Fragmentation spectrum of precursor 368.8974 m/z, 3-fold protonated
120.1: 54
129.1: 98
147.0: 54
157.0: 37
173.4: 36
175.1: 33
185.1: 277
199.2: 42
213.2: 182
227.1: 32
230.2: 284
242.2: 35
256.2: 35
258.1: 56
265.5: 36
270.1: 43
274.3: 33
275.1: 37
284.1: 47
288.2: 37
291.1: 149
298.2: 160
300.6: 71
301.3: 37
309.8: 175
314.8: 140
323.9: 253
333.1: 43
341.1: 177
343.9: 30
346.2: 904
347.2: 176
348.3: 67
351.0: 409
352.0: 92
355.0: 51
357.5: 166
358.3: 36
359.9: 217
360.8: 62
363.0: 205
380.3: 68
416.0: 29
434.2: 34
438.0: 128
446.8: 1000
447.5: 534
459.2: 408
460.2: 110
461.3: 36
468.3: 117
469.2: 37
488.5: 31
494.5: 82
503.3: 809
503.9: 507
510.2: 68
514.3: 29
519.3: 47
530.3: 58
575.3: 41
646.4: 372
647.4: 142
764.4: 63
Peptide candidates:
1) VLKFSAIAQK | very strong
Modifications: none
Molecular formula: C52H89N13O13
Bonds covered: 8 of 9
Termini: one end was not made by the enzyme
Residues whose order the peaks leave open: F4-S5
Ions assigned:
120.1: 54 "imm(F)"
129.1: 98 "y1-H2O"
147.0: 54 "y1"
157.0: 37 "unknown"
173.4: 36 "unknown"
175.1: 33 "unknown"
185.1: 277 "a2"
199.2: 42 "unknown"
213.2: 182 "b2"
227.1: 32 "unknown"
230.2: 284 "y4++"
242.2: 35 "unknown"
256.2: 35 "unknown"
258.1: 56 "y2-NH3"
265.5: 36 "unknown"
270.1: 43 "unknown"
274.3: 33 "unknown"
275.1: 37 "y2"
284.1: 47 "unknown"
288.2: 37 "b5++"
291.1: 149 "unknown"
298.2: 160 "y8+++"
300.6: 71 "unknown"
301.3: 37 "unknown"
309.8: 175 "unknown"
314.8: 140 "b6-H2O++"
323.9: 253 "b6++"
333.1: 43 "unknown"
341.1: 177 "b3"
343.9: 30 "unknown"
346.2: 904 "y3"
347.2: 176 "unknown"
348.3: 67 "unknown"
351.0: 409 "unknown"
352.0: 92 "unknown"
355.0: 51 "unknown"
357.5: 166 "unknown"
358.3: 36 "unknown"
359.9: 217 "unknown"
360.8: 62 "unknown"
363.0: 205 "p-H2O+++"
380.3: 68 "b7++"
416.0: 29 "unknown"
434.2: 34 "unknown"
438.0: 128 "y8-H2O++"
446.8: 1000 "y8++"
447.5: 534 "unknown"
459.2: 408 "y4"
460.2: 110 "y4 isotope"
461.3: 36 "unknown"
468.3: 117 "unknown"
469.2: 37 "unknown"
488.5: 31 "unknown"
494.5: 82 "y9-H2O++"
503.3: 809 "y9++"
503.9: 507 "unknown"
510.2: 68 "unknown"
514.3: 29 "unknown"
519.3: 47 "unknown"
530.3: 58 "y5"
575.3: 41 "b5"
646.4: 372 "b6"
647.4: 142 "b6 isotope"
764.4: 63 "y7"

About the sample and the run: Sample details: run type: standard; material: synthetic tryptic peptide pool. Recorded with CID fragmentation (instrument: Orbitrap Fusion ETD). Fragment m/z values are accurate only to about 0.5. Source: synthetic peptides.